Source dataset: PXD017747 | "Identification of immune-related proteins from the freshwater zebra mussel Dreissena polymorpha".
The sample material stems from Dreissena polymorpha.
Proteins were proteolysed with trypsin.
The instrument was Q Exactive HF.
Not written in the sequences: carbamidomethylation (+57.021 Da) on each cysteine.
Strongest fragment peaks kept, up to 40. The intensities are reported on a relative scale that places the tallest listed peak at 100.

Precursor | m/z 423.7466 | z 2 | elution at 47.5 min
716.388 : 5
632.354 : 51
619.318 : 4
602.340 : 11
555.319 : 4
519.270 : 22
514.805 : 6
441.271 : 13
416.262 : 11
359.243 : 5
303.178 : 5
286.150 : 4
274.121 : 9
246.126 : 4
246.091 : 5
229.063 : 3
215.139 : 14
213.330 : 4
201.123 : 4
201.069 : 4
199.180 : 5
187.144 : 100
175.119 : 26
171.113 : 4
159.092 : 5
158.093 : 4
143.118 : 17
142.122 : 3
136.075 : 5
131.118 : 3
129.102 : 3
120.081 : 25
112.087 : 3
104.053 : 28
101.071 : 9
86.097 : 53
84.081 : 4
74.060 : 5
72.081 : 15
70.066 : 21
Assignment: TILCLAR
Confidence: strong
Mods: only the fixed ones | Elemental formula: C36H67N11O10S | Backbone bonds with an ion: 4 of 6 | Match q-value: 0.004 | Observed mass: 845.479 Da | Order taken from the database: T1-I2, L5-A6
Fragment matches: 74.06 -> a1 | 86.10 -> Imm-L/I | 112.09 -> Imm-R-NH3 | 158.09 -> y1-NH3 | 175.12 -> y1 | 187.14 -> a2 | 215.14 -> b2 | 246.13 -> int. LC-CO | 274.12 -> int. LC | 359.24 -> y3 | 519.27 -> y4 | 632.35 -> y5